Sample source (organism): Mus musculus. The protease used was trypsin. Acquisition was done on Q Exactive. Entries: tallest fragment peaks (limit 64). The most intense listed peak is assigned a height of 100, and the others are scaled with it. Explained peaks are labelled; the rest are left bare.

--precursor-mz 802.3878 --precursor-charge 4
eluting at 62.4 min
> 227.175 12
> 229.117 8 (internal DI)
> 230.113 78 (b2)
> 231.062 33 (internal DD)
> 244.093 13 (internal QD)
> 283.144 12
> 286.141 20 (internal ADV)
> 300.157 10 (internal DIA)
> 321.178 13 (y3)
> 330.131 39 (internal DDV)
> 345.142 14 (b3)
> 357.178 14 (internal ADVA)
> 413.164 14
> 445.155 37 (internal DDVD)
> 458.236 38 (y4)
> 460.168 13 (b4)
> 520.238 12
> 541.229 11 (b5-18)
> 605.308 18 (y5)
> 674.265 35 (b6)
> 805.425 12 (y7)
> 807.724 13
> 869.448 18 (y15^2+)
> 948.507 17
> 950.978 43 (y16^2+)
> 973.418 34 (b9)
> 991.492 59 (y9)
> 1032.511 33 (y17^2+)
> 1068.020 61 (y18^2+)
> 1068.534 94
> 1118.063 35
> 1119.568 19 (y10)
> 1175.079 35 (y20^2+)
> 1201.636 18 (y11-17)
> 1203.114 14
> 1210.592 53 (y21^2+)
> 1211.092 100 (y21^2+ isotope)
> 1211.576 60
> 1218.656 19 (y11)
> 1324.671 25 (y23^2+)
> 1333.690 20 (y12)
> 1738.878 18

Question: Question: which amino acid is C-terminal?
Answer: Lysine, written K.

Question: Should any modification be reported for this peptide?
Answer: No reportable modification.

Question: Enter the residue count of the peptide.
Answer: 28 residues.

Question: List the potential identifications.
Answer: TQDDVDIADVAYYFEKDVKGESLFHSSK
Conf.: very strong, 99%
Competing matches: nothing close

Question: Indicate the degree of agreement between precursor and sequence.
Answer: theoretical_mz=802.3846; error=+4.0 ppm.